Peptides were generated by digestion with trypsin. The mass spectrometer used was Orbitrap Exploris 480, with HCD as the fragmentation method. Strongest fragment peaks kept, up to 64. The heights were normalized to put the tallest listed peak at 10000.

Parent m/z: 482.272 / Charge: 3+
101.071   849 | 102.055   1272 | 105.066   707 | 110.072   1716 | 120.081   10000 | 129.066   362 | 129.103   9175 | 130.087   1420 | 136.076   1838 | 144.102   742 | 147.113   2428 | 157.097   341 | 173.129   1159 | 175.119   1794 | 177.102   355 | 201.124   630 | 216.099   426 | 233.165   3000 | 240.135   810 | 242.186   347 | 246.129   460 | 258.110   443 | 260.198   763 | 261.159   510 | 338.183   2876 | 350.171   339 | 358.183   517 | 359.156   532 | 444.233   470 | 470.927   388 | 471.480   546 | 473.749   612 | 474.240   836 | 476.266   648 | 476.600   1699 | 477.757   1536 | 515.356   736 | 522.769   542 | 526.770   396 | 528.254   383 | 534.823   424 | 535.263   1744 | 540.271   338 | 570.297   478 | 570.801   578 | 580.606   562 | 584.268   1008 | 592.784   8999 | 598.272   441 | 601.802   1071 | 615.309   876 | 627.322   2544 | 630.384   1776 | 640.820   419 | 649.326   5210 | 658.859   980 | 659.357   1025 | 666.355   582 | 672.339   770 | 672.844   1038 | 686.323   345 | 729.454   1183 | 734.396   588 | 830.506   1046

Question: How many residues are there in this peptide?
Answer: 13 residues long.

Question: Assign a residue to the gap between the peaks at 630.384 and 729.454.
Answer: The spacing comes out at 99.070. That corresponds to valine (V), residue mass 99.068.

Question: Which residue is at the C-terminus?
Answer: Residue: lysine (K).

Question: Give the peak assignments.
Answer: 147.113 is y_1+ +K | 260.198 is y_2+ +L | 515.356 is y_5+ +AAL | 630.384 is y_6+ +D | 729.454 is y_7+ +V | 830.506 is y_8+ +T | 658.859 is y_12++ | 359.156 is b_3+ +KDD | 615.309 is b_5+ +QK | 129.103 is y_1-H2O+ | 130.087 is y_1-NH3+ | 242.186 is y_2-H2O+ | 534.823 is y_10-H2O++ | 350.171 is b_6-NH3++ | 528.254 is b_10-NH3++ | 476.266 is p-H2O+++ | 476.600 is p-NH3+++ | 101.071 is immonium Q | 659.357 is y_12++ iso1

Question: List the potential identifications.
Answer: KDDQKTVDAALLK
Match probability: 0.99

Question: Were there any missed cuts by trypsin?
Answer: Missed cleavages: 2; C-terminal to K1 and K5.

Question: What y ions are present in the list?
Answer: y1, y2, y5, y6, y7, y8 and y12.

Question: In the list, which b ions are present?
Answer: b3 and b5.

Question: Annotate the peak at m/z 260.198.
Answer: What appears at m/z 260.198 is y_2+, namely the last 2 residues (LK), charge 1+.